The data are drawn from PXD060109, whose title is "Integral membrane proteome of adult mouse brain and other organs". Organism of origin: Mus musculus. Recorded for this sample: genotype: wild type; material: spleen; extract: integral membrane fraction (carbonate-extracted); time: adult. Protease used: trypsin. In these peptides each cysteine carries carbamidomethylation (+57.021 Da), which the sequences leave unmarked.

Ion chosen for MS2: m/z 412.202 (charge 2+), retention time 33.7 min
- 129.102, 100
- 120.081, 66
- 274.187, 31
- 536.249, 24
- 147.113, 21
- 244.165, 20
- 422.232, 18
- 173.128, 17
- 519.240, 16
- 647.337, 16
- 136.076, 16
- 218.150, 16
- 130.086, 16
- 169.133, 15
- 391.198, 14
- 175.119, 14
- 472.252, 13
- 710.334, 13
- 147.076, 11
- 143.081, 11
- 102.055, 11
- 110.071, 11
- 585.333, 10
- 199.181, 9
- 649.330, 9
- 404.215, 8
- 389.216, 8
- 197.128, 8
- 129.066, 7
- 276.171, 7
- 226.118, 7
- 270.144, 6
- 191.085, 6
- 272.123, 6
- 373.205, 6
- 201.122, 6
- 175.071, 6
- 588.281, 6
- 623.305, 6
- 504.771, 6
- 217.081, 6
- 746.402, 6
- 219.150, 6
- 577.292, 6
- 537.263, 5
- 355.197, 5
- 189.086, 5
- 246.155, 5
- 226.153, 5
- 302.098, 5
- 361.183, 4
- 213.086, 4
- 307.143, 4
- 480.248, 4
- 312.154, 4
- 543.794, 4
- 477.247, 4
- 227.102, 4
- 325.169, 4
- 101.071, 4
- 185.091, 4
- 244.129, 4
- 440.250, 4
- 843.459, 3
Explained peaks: {"175.12": "y1 +R", "274.19": "y2 +V", "389.22": "y3 +D", "536.25": "y4 +M[+15.9949]", "649.33": "y5 +I", "325.17": "y5²⁺", "175.07": "b2 +SS", "472.25": "y4-CH4SO", "585.33": "y5-CH4SO", "270.14": "b3-H2O", "147.08": "a2"}
Ranked matches:
1. SSIM[+15.9949]DVR | secure
Mods: oxidation on M4; Molecular formula: C32H58N10O13S; Calculated monoisotopic mass: 822.3906 Da; Bond coverage: 5 of 6; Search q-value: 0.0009; Protein: BOS complex subunit NCLN (Ncln, Q8VCM8); Position in protein: 397-403; Organism: Mus musculus; Measured neutral mass: 822.389 Da; Residues the ladder does not order: none
Probable second peptide in the scan: FKDPVKDGEAK, charge 3, m/z 411.89; its peaks: y1 147.11, y2 218.15, b2 276.17, b3 391.20, y4 404.22, y5 519.24, y6 647.34, y7 746.40, y8 843.46